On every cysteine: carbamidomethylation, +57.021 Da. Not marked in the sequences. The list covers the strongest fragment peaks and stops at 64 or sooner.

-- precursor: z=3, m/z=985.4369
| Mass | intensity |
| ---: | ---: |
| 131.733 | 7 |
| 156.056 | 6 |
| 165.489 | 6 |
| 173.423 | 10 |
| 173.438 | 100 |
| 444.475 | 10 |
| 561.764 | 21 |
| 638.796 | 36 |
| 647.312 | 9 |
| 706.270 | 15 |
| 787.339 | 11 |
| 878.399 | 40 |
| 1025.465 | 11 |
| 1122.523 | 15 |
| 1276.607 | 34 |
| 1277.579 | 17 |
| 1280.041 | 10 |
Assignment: VSVDSELDQPSTSMSDPGPFGSSGSGPSSR
Match probability: 0.60
Runners-up: other [0.40]
Annotation:
| m/z | ion |
|---|---|
| 878.399 | y10 |
| 638.796 | y14^2 |
| 1276.607 | y14 |
| 561.764 | y12^2 |
| 1122.523 | y12 |
| 1025.465 | y11 |
| 647.312 | y7 |

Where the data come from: Organism: Mus musculus. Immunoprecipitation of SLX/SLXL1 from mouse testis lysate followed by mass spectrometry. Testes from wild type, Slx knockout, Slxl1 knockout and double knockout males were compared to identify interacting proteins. Conditions of this sample: material: testis lysate; treatment: SLX/SLXL1 antibody immunoprecipitation. enzyme=trypsin. The technique used to fragment the peptides was HCD.